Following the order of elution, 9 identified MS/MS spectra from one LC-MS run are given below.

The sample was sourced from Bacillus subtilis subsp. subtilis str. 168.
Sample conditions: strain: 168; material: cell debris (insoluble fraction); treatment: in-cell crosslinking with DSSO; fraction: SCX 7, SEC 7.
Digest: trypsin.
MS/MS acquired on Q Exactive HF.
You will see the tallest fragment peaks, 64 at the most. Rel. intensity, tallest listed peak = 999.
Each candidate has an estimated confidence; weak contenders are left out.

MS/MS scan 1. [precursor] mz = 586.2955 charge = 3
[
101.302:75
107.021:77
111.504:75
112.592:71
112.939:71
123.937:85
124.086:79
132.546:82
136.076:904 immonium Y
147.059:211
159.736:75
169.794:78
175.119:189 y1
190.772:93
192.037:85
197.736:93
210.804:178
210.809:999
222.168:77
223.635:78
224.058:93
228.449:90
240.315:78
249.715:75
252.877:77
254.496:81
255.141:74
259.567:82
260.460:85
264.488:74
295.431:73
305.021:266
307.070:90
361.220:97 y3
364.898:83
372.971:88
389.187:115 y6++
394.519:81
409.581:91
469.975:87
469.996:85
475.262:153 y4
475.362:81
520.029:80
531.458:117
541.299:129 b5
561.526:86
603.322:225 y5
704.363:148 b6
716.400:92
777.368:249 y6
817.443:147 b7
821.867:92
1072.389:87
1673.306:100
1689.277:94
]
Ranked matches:
#1 TDKPVYLYC[+71.0371]QNSVR (90%)

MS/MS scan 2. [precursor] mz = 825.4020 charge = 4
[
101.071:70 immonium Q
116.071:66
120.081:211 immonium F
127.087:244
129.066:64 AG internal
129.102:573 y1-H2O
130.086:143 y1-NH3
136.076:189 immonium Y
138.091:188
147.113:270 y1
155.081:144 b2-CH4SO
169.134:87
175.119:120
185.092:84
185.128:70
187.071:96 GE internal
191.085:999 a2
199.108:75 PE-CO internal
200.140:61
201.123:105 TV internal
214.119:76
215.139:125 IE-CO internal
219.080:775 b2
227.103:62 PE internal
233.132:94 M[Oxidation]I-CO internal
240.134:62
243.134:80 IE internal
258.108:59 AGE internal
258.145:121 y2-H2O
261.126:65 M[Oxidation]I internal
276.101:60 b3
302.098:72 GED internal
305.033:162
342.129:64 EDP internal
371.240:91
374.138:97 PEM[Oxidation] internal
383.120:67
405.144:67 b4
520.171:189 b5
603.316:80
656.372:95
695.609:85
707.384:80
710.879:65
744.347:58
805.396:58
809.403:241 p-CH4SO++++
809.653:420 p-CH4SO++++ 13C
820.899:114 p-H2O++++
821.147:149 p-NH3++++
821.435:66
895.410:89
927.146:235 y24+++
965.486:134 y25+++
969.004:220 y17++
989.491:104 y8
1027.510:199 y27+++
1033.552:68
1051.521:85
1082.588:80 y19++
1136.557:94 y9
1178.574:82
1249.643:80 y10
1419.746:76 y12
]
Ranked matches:
#1 M[Oxidation]AGEDPEM[Oxidation]IEVKPGYTVGLLFNKEDQVEK (90%)
Cleavages seen: 11 of 28

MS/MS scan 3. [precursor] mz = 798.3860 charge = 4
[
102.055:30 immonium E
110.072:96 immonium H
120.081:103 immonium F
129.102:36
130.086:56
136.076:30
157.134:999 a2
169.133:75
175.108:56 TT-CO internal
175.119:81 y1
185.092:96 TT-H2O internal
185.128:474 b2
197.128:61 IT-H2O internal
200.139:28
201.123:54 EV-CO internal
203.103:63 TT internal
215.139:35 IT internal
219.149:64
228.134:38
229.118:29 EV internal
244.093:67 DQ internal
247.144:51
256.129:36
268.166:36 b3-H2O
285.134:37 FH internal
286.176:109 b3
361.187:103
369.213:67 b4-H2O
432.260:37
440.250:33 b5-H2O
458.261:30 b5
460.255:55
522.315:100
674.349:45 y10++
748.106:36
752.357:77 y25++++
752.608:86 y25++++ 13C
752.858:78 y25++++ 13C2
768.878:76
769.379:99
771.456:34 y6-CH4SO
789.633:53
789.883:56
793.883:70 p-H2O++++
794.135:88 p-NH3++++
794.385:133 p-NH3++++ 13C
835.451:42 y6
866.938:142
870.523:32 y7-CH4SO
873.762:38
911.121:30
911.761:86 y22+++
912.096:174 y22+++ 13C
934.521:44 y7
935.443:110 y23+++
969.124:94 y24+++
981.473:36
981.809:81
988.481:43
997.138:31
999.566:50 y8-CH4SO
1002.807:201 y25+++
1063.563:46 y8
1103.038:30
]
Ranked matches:
#1 AITTASNDQDRQDAIQDFHEVC[+71.0371]LILM[+15.9949]R (90%)

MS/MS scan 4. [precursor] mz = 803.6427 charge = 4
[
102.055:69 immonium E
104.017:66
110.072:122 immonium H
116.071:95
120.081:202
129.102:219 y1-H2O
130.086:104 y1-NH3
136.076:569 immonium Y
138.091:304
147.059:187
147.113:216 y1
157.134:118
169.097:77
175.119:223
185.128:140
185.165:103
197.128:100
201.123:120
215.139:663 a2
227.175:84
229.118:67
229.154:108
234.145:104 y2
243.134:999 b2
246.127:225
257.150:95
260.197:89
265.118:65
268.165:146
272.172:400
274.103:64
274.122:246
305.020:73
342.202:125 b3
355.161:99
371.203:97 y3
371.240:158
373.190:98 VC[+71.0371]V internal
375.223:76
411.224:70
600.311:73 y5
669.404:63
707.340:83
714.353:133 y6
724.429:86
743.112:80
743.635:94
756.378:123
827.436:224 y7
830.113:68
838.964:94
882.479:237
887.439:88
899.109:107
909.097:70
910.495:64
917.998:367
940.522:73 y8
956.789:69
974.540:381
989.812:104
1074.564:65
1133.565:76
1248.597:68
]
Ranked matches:
#1 IEVC[+71.0371]VVDDPM[+15.9949]EREIYETYIINTQHSK (90%)

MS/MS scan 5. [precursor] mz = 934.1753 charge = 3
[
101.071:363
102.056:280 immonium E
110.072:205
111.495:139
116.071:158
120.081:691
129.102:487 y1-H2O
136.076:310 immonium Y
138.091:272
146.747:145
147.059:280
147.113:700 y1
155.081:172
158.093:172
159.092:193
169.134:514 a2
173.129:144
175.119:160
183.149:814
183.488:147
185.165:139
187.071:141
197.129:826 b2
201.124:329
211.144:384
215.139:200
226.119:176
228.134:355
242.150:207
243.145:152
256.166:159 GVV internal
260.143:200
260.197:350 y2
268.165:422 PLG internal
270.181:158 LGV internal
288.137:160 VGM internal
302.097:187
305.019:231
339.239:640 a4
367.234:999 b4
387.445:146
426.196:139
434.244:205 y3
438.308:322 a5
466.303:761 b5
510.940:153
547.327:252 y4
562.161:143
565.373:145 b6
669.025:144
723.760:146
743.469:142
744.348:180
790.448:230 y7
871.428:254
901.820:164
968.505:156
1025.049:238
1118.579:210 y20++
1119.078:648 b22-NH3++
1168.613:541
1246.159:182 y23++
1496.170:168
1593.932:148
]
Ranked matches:
#1 VPLGVVGMIYEARPNVTVDAATLC[+71.0371]LK (90%)

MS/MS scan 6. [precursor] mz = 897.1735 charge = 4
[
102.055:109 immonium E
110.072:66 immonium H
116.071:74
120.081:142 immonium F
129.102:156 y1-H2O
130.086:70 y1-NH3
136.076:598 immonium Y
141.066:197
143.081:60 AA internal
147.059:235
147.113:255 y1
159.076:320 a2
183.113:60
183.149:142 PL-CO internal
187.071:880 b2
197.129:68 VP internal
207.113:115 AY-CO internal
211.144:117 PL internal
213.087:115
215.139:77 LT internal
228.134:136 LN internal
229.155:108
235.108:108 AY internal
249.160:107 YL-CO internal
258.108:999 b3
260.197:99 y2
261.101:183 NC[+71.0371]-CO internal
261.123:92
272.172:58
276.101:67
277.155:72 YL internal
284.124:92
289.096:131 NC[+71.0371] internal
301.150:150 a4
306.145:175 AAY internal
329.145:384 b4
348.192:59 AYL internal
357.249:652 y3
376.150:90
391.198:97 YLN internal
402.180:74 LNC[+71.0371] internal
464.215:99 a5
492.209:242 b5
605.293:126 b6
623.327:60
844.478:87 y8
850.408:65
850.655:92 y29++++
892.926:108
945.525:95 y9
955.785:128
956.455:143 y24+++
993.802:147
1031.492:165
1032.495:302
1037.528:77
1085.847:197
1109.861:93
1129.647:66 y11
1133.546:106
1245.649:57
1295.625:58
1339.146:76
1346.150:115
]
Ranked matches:
#1 GEAAYLNC[+71.0371]PM[+15.9949]TEEEFDRFHEALTSAETVPLK (90%)

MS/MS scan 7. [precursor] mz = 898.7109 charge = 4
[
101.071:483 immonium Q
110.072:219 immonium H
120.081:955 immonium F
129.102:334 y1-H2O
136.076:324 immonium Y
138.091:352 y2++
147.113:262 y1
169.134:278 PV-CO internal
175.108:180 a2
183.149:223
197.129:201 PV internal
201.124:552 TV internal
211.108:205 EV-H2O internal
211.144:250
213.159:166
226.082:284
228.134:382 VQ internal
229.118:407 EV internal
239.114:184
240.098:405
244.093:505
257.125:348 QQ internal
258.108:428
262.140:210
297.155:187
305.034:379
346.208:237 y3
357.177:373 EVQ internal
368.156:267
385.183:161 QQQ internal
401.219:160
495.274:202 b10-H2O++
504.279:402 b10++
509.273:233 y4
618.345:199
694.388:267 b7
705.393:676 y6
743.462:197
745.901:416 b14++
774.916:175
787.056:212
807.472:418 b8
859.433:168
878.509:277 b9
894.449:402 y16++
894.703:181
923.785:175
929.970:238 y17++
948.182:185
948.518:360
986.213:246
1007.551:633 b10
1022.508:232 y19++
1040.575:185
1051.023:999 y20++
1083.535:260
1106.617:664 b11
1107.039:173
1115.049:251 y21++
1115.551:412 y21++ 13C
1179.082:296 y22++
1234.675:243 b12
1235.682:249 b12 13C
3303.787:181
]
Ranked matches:
#1 TTVALHAIAEVQQQGGQAAFIDAEHALDPVYAQK isolated at M+1 (90%)
Cleavages seen: 16 of 33

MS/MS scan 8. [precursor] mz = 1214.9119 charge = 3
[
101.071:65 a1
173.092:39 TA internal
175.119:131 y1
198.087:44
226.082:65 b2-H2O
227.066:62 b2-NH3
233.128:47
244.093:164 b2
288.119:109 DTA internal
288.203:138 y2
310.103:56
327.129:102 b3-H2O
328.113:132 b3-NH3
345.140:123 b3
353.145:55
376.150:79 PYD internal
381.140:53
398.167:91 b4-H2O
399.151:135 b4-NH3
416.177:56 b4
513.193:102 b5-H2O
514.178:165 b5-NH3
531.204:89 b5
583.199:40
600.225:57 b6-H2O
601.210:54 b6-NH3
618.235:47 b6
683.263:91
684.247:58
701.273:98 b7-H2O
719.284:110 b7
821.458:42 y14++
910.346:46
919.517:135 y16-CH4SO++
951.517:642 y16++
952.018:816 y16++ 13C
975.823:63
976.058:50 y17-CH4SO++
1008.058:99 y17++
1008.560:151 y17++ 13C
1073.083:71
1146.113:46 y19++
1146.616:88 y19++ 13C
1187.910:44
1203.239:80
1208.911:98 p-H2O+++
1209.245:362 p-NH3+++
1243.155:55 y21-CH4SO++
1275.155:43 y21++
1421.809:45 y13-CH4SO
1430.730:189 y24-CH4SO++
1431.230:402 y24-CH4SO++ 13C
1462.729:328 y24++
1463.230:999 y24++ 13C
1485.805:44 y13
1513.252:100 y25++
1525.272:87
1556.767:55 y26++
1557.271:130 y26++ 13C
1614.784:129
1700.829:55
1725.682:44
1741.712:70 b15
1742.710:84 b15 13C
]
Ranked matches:
#1 QDTADSTPYDEEFEIPYRPNLNVISALM[Oxidation]EIR (90%)
Cleavages seen: 14 of 30

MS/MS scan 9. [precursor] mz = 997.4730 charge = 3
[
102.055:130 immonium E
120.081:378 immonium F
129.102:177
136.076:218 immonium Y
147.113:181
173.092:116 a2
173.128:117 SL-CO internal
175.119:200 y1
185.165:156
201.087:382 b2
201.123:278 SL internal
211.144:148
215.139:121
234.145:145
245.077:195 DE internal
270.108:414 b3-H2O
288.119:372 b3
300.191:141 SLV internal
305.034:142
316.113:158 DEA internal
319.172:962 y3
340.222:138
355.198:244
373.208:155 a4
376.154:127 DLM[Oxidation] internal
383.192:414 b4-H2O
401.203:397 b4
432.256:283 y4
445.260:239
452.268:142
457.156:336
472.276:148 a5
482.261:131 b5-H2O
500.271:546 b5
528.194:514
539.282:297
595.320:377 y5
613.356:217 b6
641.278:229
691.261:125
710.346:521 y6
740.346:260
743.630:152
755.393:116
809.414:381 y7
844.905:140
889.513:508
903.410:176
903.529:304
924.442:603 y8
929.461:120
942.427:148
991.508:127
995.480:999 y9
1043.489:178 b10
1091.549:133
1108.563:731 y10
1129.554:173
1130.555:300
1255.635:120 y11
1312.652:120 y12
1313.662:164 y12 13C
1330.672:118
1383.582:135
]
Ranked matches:
#1 AESLVIDEADLM[Oxidation]LDM[Oxidation]GFLADVDYIGSR (99%)
Cleavages seen: 17 of 26